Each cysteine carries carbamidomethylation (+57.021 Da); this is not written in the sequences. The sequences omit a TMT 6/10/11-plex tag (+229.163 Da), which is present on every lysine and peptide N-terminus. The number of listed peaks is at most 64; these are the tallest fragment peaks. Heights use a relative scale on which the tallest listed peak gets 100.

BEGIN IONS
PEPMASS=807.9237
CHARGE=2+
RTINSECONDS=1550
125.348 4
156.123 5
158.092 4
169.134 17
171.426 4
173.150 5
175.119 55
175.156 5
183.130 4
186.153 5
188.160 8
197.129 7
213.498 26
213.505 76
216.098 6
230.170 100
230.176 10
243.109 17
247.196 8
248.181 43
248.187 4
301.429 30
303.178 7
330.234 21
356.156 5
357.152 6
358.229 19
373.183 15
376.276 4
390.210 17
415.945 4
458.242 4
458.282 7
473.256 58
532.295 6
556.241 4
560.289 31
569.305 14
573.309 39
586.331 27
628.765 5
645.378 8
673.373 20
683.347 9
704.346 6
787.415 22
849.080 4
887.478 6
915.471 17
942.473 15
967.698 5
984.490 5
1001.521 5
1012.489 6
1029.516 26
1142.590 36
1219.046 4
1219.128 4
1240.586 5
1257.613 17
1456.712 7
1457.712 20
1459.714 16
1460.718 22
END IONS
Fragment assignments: 158.092 (y_1-NH3), 169.134 (int. PV-CO), 175.119 (y_1), 197.129 (int. PV), 216.098 (int. SQ), 230.170 (tag ion), 243.109 (int. NQ), 303.178 (y_2), 330.234 (a_1), 357.152 (int. NQN), 358.229 (b_1), 373.183 (y_3-NH3), 390.210 (y_3), 473.256 (b_2), 532.295 (a_3), 560.289 (b_3), 569.305 (y_5-NH3), 586.331 (y_5), 645.378 (a_4), 673.373 (b_4), 683.347 (y_6-NH3), 787.415 (b_5), 887.478 (a_6), 915.471 (b_6), 942.473 (y_8), 1001.521 (a_7), 1012.489 (b_7-NH3), 1029.516 (b_7), 1142.590 (y_10), 1240.586 (y_11-NH3), 1257.613 (y_11)
Peptide: QDSLNQNPVSQR
Probability correct: 0.99
Theoretical neutral mass: 1613.8324 Da | Bonds covered: 10 of 11 | From protein: Glutamate receptor ionotropic, NMDA 2A (Grin2a, P35436) | Organism: Mus musculus | Measured neutral mass: 1613.833 Da | Stretches of unproven order: P8-V9

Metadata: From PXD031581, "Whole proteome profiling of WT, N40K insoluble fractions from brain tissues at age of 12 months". Source species: Mus musculus. Conditions of this sample: run type: fraction series; material: hippocampus; time: 12 months of age; extract: RIPA-insoluble fraction (8 M urea, 2% SDS); tmt mix: wild type and N40K transgenic; fraction: 28. Digestion of the proteins employed trypsin. Acquired on Q Exactive HF with HCD.